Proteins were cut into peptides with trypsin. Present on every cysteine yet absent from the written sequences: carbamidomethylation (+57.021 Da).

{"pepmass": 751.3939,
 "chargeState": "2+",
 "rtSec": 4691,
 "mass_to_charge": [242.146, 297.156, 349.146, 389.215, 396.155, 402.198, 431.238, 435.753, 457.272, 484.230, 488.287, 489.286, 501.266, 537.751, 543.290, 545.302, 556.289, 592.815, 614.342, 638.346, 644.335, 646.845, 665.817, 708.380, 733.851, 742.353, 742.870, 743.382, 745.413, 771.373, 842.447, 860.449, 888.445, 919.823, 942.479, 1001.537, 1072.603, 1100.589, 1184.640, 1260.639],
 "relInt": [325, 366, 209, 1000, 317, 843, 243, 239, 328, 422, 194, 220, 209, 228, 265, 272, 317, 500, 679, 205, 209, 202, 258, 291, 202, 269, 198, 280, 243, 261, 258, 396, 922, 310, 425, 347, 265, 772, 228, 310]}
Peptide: LQFVGDDLLVTNPA
Confidence: firm, 99%
Mods: none
Chemical formula: C68H108N16O22
Error: -6.1 ppm
Specificity: one end was not made by the enzyme
Annotation: 389.215 -> b3, 888.445 -> b8, 402.198 -> y4, 1100.589 -> b10, 614.342 -> y6, 484.230 -> y5-NH3, 860.449 -> a8, 1001.537 -> b9, 242.146 -> b2, 1260.639 -> y12, 545.302 -> b5, 1072.603 -> a10, 842.447 -> y8, 1184.640 -> b11-NH3, 501.266 -> y5, 742.870 -> parent-NH3++, 488.287 -> b4